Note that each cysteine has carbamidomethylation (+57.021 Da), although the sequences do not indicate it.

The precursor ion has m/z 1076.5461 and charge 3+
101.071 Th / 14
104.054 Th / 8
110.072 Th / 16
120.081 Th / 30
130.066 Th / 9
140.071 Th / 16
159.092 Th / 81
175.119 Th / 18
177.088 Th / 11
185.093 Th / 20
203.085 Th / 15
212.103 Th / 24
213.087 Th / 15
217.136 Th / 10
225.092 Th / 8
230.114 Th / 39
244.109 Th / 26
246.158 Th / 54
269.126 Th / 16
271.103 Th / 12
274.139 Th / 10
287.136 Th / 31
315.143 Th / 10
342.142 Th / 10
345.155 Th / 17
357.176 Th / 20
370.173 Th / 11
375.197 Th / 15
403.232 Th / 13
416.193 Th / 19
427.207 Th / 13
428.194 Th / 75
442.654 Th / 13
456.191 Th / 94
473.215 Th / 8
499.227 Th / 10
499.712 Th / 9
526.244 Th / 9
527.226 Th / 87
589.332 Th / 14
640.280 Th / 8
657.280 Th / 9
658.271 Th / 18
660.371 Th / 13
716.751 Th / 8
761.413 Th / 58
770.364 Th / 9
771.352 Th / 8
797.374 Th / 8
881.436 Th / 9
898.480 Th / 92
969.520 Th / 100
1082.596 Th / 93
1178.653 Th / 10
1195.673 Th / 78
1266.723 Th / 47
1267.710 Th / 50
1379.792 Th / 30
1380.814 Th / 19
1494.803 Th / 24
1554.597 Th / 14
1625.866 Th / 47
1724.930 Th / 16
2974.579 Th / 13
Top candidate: QTGWAMLASNSVQEVMDLAIIAHTATLEAR
Estimated probability: 99%
Modifications: none
Calculated monoisotopic mass: 3226.6115 Da
Explained intensity: 77%
Protein: Pyruvate:ferredoxin (Flavodoxin) oxidoreductase (HMPREF9195_00206, A0AA87NRN2)
Measured neutral mass: 3226.616 Da
Order not shown by the fragments: Q1-T2, A5-E14, T26-L27
Identified fragments: a_1 101.07 | imm. M 104.05 | imm. H 110.07 | imm. W 159.09 | y_1 175.12 | AM internal 203.09 | b_2-H2O 212.10 | b_2-NH3 213.09 | b_2 230.11 | GW internal 244.11 | y_2 246.16 | b_3-H2O 269.13 | TAT internal 274.14 | b_3 287.14 | GWA internal 315.14 | TGW internal 345.16 | VQE internal 357.18 | y_3 375.20 | TGWA internal 416.19 | b_4-NH3 456.19 | b_4 473.22 | b_5-H2O 526.24 | b_5-NH3 527.23 | y_5 589.33 | b_6-H2O 657.28 | b_6-NH3 658.27 | y_6 660.37 | y_7 761.41 | b_7-H2O 770.36 | b_7-NH3 771.35 | y_8-NH3 881.44 | y_8 898.48 | y_9 969.52 | y_10 1082.60 | y_11-NH3 1178.65 | y_11 1195.67 | y_12 1266.72 | y_13 1379.79 | y_14 1494.80 | y_15 1625.87 | y_16 1724.93

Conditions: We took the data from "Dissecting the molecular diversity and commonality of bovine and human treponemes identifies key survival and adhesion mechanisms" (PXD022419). Conditions of this sample: organism: Treponema sp. T19; material: cell pellet. The protease here was trypsin. Mass spectrometer: Q Exactive.